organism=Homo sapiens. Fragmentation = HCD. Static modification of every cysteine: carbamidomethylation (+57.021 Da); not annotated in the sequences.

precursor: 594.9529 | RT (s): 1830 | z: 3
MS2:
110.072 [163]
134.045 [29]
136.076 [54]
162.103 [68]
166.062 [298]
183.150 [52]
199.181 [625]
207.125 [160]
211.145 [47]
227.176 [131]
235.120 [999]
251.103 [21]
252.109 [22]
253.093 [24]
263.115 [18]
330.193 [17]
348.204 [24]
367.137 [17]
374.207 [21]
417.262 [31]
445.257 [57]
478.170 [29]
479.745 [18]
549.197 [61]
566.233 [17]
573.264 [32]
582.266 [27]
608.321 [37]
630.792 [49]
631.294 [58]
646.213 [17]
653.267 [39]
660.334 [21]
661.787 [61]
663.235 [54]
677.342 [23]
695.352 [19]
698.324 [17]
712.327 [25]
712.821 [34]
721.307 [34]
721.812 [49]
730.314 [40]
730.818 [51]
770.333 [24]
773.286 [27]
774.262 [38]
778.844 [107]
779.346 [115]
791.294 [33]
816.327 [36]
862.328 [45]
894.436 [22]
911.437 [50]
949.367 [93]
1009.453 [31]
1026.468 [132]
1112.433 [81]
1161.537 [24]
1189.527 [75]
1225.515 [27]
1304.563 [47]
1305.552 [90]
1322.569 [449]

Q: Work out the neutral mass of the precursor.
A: From (m/z − 1.00728) × 3 we get 1781.837 Da.

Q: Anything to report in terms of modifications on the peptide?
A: Nope.

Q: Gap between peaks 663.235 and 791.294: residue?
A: For a gap of 128.059, the match is glutamine (Q), with residue mass 128.059.

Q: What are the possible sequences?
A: IIPHPLYSAQNHDYD
How sure: near certain

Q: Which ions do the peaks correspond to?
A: 235.12: internal PH | 199.18: a2 | 1322.57: y11 | 110.07: immonium H | 207.13: internal PH-CO | 227.18: b2 | 779.35: y13++ M+1 | 778.84: y13++ | 949.37: y8 | 1305.55: y11-NH3 | 1112.43: y9 | 661.79: y11++ | 549.20: y4 | 445.26: internal IPHP | 136.08: immonium Y | 663.24: y5 | 183.15: internal IP-CO | 730.82: y12++ M+1 | 721.81: y12-H2O++ M+1 | 1304.56: y11-H2O | 211.15: internal IP | 862.33: y7 | 730.31: y12++ | 608.32: internal PHPLY | 721.31: y12-H2O++ | 791.29: y6 | 134.05: y1 | 773.29: y6-H2O | 1225.52: y10 | 348.20: internal IPH | 253.09: internal HD | 770.33: y13-NH3++ | 252.11: internal NH | 374.21: internal PLY | 660.33: internal PLYSAQ | 251.10: internal YS | 695.35: internal PHPLYS | 646.21: y5-NH3 | 367.14: internal NHD

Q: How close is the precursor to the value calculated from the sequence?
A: We calculate m/z 594.9530, so the error is -0.2 ppm.

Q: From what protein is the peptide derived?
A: Transmembrane protease serine 5 (TMPRSS5, Q9H3S3), residues 294 to 308.